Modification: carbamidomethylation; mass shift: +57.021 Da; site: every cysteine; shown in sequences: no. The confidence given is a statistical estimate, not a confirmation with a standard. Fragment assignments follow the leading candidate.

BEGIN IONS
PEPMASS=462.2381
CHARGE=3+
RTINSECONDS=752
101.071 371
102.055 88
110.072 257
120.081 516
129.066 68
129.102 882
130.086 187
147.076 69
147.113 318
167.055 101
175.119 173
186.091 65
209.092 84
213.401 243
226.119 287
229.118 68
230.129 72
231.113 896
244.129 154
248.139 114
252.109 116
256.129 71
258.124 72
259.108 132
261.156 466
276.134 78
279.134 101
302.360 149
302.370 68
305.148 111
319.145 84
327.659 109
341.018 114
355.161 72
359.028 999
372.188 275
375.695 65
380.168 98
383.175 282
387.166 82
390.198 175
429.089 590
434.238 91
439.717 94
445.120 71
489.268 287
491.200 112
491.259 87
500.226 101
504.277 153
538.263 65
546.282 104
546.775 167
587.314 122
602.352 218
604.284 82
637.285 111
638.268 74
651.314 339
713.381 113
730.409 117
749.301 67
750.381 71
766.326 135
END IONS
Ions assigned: 101.071 -> a(1)+ | 102.055 -> imm(E) | 110.072 -> imm(H) | 120.081 -> imm(F) | 129.102 -> y(1)-H2O+ | 130.086 -> y(1)-NH3+ | 147.113 -> y(1)+ | 229.118 -> internal-VE | 244.129 -> y(2)-NH3+ | 248.139 -> a(2)+ | 252.109 -> internal-NH | 258.124 -> b(2)-H2O+ | 259.108 -> b(2)-NH3+ | 261.156 -> y(2)+ | 276.134 -> b(2)+ | 319.145 -> b(5)-H2O++ | 372.188 -> y(3)-H2O+ | 380.168 -> internal-QNH | 383.175 -> b(6)-H2O++ | 387.166 -> b(3)-NH3+ | 390.198 -> y(3)+ | 434.238 -> y(7)++ | 439.717 -> b(7)-H2O++ | 489.268 -> y(4)+ | 491.259 -> y(8)++ | 500.226 -> b(4)-H2O+ | 546.282 -> y(9)-H2O++ | 546.775 -> y(9)-NH3++ | 602.352 -> y(5)+ | 637.285 -> b(5)-H2O+ | 638.268 -> b(5)-NH3+ | 713.381 -> y(6)-NH3+ | 730.409 -> y(6)+ | 766.326 -> b(6)-NH3+
Rank 1: QFQNHQLVENK
Certainty: secure, 99%
Modifications: none
Chemical formula: C60H93N19O19
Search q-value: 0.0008
Precursor neutral mass: 1383.692 Da

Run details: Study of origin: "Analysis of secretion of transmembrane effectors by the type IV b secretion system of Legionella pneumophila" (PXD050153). The sample analysed here came from Legionella pneumophila. Protein cleavage by trypsin. The mass spectrometer used was Q Exactive, with HCD as the fragmentation method.